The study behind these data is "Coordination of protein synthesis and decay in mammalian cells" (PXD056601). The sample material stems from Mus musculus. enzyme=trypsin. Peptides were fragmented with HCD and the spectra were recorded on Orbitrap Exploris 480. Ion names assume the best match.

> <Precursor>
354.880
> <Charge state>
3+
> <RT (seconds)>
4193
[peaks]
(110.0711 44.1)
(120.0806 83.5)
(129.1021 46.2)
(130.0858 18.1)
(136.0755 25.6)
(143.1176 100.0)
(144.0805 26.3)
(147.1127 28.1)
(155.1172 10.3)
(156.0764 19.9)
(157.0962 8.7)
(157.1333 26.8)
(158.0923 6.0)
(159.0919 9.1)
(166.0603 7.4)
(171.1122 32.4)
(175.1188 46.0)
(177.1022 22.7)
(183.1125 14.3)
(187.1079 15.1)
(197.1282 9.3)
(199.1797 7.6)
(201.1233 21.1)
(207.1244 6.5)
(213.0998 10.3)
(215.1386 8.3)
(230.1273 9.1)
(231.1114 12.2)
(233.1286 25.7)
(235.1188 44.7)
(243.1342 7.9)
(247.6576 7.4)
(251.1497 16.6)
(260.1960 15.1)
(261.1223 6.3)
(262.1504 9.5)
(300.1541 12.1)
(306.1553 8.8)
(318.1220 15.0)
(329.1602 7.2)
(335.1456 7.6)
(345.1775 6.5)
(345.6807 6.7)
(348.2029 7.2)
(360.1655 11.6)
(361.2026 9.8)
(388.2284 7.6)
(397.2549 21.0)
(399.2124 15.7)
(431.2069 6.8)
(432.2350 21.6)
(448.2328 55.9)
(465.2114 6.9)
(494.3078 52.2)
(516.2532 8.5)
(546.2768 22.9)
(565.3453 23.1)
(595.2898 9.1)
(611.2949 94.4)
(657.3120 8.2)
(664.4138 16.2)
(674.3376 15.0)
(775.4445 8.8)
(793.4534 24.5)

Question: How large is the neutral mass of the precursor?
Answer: First m/z − 1.00728, then × 3: 1061.618 Da.

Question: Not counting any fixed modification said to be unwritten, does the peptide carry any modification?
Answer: No, none.

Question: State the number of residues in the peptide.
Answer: 10 residues in total.

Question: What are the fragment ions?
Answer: 147.1127 y1 | 260.1960 y2 | 397.2549 y3 | 494.3078 y4 | 247.6576 y4 2+ | 565.3453 y5 | 664.4138 y6 | 793.4534 y7 | 157.0962 b2 | 130.0858 y1-NH3 | 775.4445 y7-H2O | 388.2284 y7-H2O 2+ | 129.1021 a2 | 300.1541 int. GIE | 306.1553 int. APH | 348.2029 int. PHL | 110.0711 Imm-H

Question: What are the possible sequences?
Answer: VGIEVAPHLK
Probability correct: 99%

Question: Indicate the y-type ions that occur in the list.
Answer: y1, y2, y3, y4, y5, y6 and y7.

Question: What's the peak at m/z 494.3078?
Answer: At m/z 494.3078 the ion is y4, which denotes the last 4 residues (PHLK), charge 1+.

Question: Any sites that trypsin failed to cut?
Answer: Count: 0.